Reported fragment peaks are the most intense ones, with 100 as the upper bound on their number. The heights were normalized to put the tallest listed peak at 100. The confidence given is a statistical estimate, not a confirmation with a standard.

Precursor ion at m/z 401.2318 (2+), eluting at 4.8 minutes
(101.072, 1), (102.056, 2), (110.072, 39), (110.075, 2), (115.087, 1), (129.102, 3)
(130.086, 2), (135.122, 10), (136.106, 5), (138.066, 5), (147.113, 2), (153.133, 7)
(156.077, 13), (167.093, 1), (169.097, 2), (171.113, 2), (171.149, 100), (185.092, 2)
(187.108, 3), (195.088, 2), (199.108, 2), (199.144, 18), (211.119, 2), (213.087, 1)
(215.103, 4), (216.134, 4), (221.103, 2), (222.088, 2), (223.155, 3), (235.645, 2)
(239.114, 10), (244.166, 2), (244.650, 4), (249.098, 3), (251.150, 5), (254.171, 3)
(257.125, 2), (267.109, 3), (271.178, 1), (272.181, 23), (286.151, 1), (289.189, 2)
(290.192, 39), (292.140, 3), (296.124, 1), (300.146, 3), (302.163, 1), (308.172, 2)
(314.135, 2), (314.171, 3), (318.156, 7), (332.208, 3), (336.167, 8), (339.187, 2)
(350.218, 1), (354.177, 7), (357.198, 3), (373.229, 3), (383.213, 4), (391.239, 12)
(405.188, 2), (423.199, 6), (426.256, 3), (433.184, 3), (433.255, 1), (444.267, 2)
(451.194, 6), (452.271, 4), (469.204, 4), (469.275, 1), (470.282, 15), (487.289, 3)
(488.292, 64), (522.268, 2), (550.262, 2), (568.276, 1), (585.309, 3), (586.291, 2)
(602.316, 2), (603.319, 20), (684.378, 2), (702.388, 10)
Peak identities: y1 = 153.13 | y2 = 290.19 | y3 = 391.24 | y4 = 488.29 | y4 2+ = 244.65 | y5 = 603.32 | y5 2+ = 302.16 | y6 = 702.39 | b2 = 199.14 | b3 = 314.17 | y1-H2O = 135.12 | y1-NH3 = 136.11 | y2-H2O = 272.18 | y3-H2O = 373.23 | y4-H2O = 470.28 | y4-H2O 2+ = 235.65 | y5-H2O = 585.31 | y5-NH3 = 586.29 | y6-H2O = 684.38 | a2 = 171.15 | PT-CO internal = 171.11 | DP-CO internal = 185.09 | VD-CO internal = 187.11 | PT internal = 199.11 | TH-CO internal = 211.12 | DP internal = 213.09 | VD internal = 215.10 | TH-H2O internal = 221.10 | TH internal = 239.11 | DPT-H2O internal = 296.12 | DPT internal = 314.14 | PTH-H2O internal = 318.16 | PTH internal = 336.17 | DPTH internal = 451.19 | H immonium = 110.07
Suggested sequence: VVDPTHK[+6.0201] (confident)
Modified residues: a heavy SILAC label on K7
Chemical formula: C29[13C]6H58N10O11
Matched intensity: 77%
Backbone bonds with an ion: 6 of 6
Precursor neutral mass: 800.449 Da
Residues whose order the peaks leave open: none

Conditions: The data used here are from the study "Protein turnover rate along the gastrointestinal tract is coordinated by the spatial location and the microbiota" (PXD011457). Sample: Mus musculus. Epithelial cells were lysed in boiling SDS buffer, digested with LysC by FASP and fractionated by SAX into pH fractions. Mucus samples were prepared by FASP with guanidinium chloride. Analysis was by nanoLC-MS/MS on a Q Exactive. Sample details: treatment: germ-free. The peptide ions were fragmented by HCD.